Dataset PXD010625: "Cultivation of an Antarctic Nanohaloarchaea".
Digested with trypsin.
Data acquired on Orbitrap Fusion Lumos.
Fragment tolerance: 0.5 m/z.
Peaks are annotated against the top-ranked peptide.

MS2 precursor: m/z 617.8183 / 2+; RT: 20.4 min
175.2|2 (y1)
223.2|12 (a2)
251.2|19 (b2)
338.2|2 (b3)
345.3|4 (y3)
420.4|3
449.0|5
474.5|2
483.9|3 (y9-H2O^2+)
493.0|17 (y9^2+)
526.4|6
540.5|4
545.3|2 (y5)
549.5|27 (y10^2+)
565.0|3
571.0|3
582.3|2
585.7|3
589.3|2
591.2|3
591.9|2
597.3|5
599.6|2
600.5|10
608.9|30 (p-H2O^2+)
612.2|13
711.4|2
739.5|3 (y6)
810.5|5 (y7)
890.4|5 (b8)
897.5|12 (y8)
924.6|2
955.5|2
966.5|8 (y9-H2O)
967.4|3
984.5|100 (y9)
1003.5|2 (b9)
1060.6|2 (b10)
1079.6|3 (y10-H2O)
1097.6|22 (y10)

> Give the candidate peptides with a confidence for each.
HLSSAH[+57.0215]AELGR - probable, 90%

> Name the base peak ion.
The identity of the m/z 984.5 peak is y9: the last 9 residues (SSAHAELGR), charge 1+.

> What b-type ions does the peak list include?
b2, b3, b8, b9 and b10.